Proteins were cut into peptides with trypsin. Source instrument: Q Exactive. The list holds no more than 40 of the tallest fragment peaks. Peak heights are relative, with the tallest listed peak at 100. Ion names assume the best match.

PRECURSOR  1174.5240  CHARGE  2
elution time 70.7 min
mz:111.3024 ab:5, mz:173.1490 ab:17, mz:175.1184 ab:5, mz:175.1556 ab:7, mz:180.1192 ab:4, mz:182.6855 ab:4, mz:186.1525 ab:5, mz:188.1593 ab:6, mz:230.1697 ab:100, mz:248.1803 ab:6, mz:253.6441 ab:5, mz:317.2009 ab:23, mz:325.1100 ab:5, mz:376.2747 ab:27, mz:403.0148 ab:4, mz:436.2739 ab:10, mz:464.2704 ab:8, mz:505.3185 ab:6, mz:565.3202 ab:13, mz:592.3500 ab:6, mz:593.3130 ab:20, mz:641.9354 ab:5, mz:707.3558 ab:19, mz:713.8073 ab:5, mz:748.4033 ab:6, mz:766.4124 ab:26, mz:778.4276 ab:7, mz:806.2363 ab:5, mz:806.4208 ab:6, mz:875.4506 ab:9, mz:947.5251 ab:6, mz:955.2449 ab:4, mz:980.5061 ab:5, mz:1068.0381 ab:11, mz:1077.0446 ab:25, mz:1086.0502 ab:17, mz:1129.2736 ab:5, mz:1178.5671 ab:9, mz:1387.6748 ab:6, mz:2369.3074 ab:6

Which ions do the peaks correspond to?
230.17	intact tag
317.20	b1
376.27	y1
436.27	a2
464.27	b2
505.32	y2
565.32	a3
592.35	y3
593.31	b3
707.36	b4
748.40	y5-18
766.41	y5
778.43	a5
806.42	b5
875.45	b6-98
980.51	y7
1178.57	y9-98

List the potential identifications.
(+229.16)-SFENVS(+79.97)VES(+79.97)VDSSSEK(+229.16)
Estimated confidence: near certain
Close rivals: none close

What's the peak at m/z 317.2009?
The ion b1 gives the peak at m/z 317.2009; it corresponds to the first residue (S), charge 1+.

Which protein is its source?
Rho GTPase-activating protein 29 (ARHGAP29, Q52LW3), residues 171 to 186.

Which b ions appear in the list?
b1, b2, b3, b4 and b5.

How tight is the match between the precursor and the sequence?
Expected m/z 1174.5210; deviation +2.5 ppm.